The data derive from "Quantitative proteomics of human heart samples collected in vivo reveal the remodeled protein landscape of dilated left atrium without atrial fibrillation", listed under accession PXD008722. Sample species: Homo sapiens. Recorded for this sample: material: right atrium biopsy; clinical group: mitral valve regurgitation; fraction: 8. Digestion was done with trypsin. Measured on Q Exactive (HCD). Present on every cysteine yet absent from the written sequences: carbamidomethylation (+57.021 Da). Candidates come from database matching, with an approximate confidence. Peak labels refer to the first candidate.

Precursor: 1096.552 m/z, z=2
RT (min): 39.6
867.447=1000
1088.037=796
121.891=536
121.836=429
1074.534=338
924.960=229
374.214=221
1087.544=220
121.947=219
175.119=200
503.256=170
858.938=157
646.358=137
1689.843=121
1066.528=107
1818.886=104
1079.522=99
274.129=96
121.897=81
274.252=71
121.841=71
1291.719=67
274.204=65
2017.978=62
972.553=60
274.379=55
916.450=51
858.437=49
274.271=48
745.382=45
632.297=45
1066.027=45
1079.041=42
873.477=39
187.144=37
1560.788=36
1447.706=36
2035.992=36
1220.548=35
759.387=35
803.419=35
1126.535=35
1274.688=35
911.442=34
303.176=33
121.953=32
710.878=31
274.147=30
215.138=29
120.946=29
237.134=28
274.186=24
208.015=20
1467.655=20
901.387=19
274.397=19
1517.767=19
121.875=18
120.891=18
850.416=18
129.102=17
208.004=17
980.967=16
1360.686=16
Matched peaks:
y1	175.12
a2	187.14
b2	215.14
y2	303.18
y3	374.21
y4	503.26
y5	632.30
y10²⁺	646.36
y11²⁺	710.88
y6	745.38
y12-NH3²⁺	759.39
y13²⁺	803.42
y14-H2O²⁺	858.44
y14-NH3²⁺	858.94
y14²⁺	867.45
y7	873.48
b8	901.39
y15-NH3²⁺	916.45
y15²⁺	924.96
y8	972.55
y16-NH3²⁺	980.97
precursor-H2O²⁺	1087.54
precursor-NH3²⁺	1088.04
b10	1220.55
y10-NH3	1274.69
y10	1291.72
b12	1447.71
y12-NH3	1517.77
b13	1560.79
b14	1689.84
b15	1818.89
b17	2017.98
Top hit: TLEDQANEYRVKLEEAQR, probability 0.99
PTMs: none | Calculated mass: 2191.0869 Da | Share of listed intensity explained: 61% | Precursor neutral mass: 2191.089 Da | Order not shown by the fragments: T1-L2, A6-N7, Y9-R10